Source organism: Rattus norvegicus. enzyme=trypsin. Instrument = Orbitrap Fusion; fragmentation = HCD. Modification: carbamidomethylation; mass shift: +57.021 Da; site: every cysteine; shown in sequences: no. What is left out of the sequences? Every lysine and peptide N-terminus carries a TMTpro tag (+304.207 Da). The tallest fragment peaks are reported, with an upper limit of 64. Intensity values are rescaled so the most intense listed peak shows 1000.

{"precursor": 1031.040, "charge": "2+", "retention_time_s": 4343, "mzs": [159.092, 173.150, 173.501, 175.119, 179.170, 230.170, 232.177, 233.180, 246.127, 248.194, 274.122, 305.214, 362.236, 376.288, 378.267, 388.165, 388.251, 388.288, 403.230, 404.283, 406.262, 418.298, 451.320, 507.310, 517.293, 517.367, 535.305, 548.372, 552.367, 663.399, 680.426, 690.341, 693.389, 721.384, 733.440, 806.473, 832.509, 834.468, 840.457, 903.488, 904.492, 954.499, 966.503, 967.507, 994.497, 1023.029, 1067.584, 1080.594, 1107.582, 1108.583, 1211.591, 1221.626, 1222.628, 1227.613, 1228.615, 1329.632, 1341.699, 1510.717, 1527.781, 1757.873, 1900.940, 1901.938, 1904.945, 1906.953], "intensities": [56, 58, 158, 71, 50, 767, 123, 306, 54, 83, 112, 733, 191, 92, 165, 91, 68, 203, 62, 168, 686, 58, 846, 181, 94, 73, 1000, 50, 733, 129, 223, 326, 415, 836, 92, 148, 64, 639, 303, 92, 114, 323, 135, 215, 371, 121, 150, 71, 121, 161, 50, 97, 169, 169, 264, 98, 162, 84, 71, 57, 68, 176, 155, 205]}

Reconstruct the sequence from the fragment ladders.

From precursor m/z 1031.040 and charge 2+, the neutral mass comes to 2060.065 Da.

y ions, from the C-terminus, starting at water plus a proton (19.018):
y1 451.320: +432.302 = K(+304.21)
y2 552.367: +101.047 = T
y3 680.426: +128.059 = Q
y4 840.457: +160.031 = C(+57.02)
y5 954.499: +114.042 = N
y6 1067.584: +113.085 = L/I
y7 1227.613: +160.029 = C(+57.02)
Delta mass, final y ion to intact peptide (MH+): 833.46 = an unresolved gap

Here is the b series, read from the N-terminus and starting from a proton (1.007):
b1 406.262: +405.255 = T with the terminal +304.21
b2 535.305: +129.043 = E
b3 721.384: +186.079 = W
b4 834.468: +113.084 = L/I
b5 994.497: +160.029 = C(+57.02)
b6 1107.582: +113.085 = L/I
b7 1221.626: +114.044 = N

We match the spectrum to TEWLCLNCQTK, calculated mass 2060.068 Da. Note that the steps do not separate L from I.

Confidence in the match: 99%
Peaks accounted for:
451.320 → y1
552.367 → y2
680.426 → y3
840.457 → y4
954.499 → y5
1067.584 → y6
1227.613 → y7
406.262 → b1
535.305 → b2
721.384 → b3
834.468 → b4
994.497 → b5
1107.582 → b6
1221.626 → b7
663.399 → y3-NH3
517.293 → b2-H2O
378.267 → a1
507.310 → a2
693.389 → a3
806.473 → a4
966.503 → a5
246.127 → internal LC-CO
274.122 → internal LC
388.165 → internal CLN
159.092 → immonium W
305.214 → intact tag
1108.583 → b6+i